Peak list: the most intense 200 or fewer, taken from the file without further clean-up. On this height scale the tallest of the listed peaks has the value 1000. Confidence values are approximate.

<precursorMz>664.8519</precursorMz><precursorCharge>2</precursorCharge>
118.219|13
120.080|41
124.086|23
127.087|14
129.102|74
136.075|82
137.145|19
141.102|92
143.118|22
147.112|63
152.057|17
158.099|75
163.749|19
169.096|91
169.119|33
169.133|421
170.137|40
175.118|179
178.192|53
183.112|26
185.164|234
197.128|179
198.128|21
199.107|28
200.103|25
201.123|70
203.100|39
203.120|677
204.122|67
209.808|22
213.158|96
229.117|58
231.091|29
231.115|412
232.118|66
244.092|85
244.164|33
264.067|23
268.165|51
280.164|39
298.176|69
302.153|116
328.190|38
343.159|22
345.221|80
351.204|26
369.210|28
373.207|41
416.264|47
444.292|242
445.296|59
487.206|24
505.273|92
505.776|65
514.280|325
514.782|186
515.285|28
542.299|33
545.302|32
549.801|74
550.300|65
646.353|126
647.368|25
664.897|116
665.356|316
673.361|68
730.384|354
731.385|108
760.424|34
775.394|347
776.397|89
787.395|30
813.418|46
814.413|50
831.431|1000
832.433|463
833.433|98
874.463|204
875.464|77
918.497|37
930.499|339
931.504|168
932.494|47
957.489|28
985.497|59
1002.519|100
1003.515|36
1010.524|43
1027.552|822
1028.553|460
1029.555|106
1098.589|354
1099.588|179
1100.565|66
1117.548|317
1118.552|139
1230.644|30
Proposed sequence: MVAPVTGNDVGIR
Probability correct: 99%
Formula: C56H97N17O18S
Error: -1.9 ppm
Source protein: Syntenin-1 (SDCBP, O00560)
Protein positions: 92-104
Precursor neutral mass: 1327.689 Da
Order not fixed by the main ion series: M1-V2, N8-D9, G11-I12
Matched peaks: 141.102: int. AP-CO, 169.096: int. AP, 169.133: int. PV-CO, 170.137: int. PV-CO M+1, 175.118: y1, 183.112: int. VT-H2O, 197.128: int. PV, 201.123: int. VT, 203.120: a2, 204.122: a2 M+1, 231.115: b2, 232.118: b2 M+1, 268.165: int. VAP, 280.164: int. PVT-H2O, 298.176: int. PVT, 302.153: b3, 345.221: y3, 369.210: int. APVT, 444.292: y4, 445.296: y4 M+1, 505.273: y10-H2O²⁺, 505.776: y10-H2O²⁺ M+1, 514.280: y10²⁺, 514.782: y10²⁺ M+1, 515.285: y10²⁺ M+2, 549.801: y11²⁺, 550.300: y11²⁺ M+1, 673.361: y6, 730.384: y7, 731.385: y7 M+1, 813.418: y8-H2O, 831.431: y8, 832.433: y8 M+1, 833.433: y8 M+2, 930.499: y9, 931.504: y9 M+1, 1010.524: y10-NH3, 1027.552: y10, 1028.553: y10 M+1, 1029.555: y10 M+2, 1098.589: y11, 1099.588: y11 M+1

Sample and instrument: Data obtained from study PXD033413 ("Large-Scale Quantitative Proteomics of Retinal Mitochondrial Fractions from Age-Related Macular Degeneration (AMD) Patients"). Sample: Homo sapiens. Sample conditions: material: retinal pigment epithelium, organelle-enriched fraction; clinical group: no AMD (Minnesota Grading System stage 1). The proteins had been digested by trypsin. These spectra were measured on Orbitrap Fusion Lumos.